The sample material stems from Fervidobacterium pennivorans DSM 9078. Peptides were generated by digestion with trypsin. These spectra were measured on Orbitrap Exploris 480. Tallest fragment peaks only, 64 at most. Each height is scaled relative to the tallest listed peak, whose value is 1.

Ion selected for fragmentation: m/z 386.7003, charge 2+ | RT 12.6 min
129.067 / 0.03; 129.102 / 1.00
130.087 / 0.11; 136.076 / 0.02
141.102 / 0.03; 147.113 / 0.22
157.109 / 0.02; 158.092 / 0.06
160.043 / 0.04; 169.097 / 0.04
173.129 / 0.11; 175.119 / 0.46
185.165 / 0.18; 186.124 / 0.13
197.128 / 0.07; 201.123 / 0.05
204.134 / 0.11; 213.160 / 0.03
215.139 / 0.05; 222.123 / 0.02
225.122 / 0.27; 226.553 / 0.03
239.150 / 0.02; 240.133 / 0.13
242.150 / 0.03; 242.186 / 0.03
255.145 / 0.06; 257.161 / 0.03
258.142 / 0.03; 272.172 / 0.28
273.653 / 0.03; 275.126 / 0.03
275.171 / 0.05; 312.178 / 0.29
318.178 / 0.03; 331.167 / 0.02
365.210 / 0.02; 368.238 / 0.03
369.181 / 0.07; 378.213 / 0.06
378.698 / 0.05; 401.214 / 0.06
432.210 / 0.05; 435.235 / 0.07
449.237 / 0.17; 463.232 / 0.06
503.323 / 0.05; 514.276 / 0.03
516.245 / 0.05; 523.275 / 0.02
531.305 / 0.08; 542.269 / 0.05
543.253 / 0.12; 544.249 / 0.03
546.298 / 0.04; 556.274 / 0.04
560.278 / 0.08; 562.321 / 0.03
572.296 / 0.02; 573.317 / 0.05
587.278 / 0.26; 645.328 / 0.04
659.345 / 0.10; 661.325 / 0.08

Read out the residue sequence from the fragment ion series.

With a charge of 2+, the precursor at m/z 386.7003 amounts to 771.386 Da as a neutral molecule.

The y-ion series, read from the C-terminus, with a start of 19.018 (water plus a proton):
y1 175.119: +156.101 = R
y2 272.172: +97.053 = P
y3 401.214: +129.042 = E
y4 516.245: +115.031 = D
y5 587.278: +71.033 = A
MH+ minus the last y ion: 185.12 = a gap (could be G + K, in either order)

Start at 1.007 (a proton) and follow the b series from the N-terminus:
b2 186.124: +185.117 = a gap (could be G + K, in either order)
b3 257.161: +71.037 = A

Together the steps give (185.117 Da)ADEPR, with each open stretch written as its mass.

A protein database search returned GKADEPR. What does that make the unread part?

185.117: GK, 185.116 by calculation
Total: 771.388 Da calculated, 771.386 Da from the precursor.

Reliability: 99%
Identified fragments: 175.119: y1+ | 272.172: y2+ | 401.214: y3+ | 516.245: y4+ | 587.278: y5+ | 186.124: b2+ | 257.161: b3+ | 157.109: y1-H2O+ | 158.092: y1-NH3+ | 255.145: y2-NH3+ | 169.097: b2-NH3+ | 239.150: b3-H2O+ | 240.133: b3-NH3+